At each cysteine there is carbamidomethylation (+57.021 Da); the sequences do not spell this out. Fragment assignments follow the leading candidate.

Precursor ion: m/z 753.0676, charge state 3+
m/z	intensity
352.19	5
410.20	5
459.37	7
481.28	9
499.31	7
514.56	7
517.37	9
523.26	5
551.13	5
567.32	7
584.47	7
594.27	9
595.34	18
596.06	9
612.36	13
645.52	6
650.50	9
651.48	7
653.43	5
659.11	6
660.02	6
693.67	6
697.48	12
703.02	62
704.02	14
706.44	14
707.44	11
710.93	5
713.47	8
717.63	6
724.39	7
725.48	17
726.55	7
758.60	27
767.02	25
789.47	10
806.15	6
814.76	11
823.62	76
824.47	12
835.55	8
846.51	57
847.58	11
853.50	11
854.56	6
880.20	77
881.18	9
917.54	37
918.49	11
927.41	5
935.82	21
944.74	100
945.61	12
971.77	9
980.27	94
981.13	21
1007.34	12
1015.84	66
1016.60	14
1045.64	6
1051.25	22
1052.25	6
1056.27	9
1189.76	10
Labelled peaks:
mz,ion
517.37,y4
645.52,y5
789.47,y7
846.51,y8
917.54,y9
459.37,y9^2
1045.64,y10
523.26,y10^2
1189.76,y12
703.02,y14^2
767.02,y15^2
823.62,y16^2
880.20,y17^2
944.74,y18^2
980.27,y19^2
1015.84,y20^2
1051.25,y21^2
612.36,b6
725.48,b7
853.50,b8
706.44,b14^2
650.50,y13-H2O^2
352.19,b4-H2O
481.28,b5-H2O
594.27,b6-H2O
835.55,b8-H2O
595.34,y12^2 or b6-NH3
697.48,a7 or b14-H2O^2
726.55,b7 13C
847.58,y8 13C
854.56,b8 13C
918.49,y9 13C
Likeliest peptide: (+27.99)-KAAAELLQSQGSQAGGSQTLKR
Estimated confidence: 80%
Alternatives: K(+27.99)AAAELLQSQGSQAGGSQTLKR (confidence 10%)
Protein: Septin (Septin6, A0A8I6AA08); Organism: Rattus norvegicus; Measured neutral mass: 2256.181 Da

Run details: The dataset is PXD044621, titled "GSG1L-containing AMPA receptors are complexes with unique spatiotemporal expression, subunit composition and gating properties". Taxon: Rattus norvegicus. Affinity purification from solubilized rat brain membranes; SDS-PAGE, silver stain, lanes cut in two, in-gel trypsin digestion; nano-LC C18 reversed phase, Orbitrap Elite, positive ESI, CID top-10 data-dependent acquisition. Sample details: material: brain membranes; extract: affinity purified protein complexes, in-gel tryptic digest. Enzyme: trypsin. MS/MS acquired on LTQ Orbitrap Elite. Fragments were measured at unit resolution, so match them within 0.5 m/z.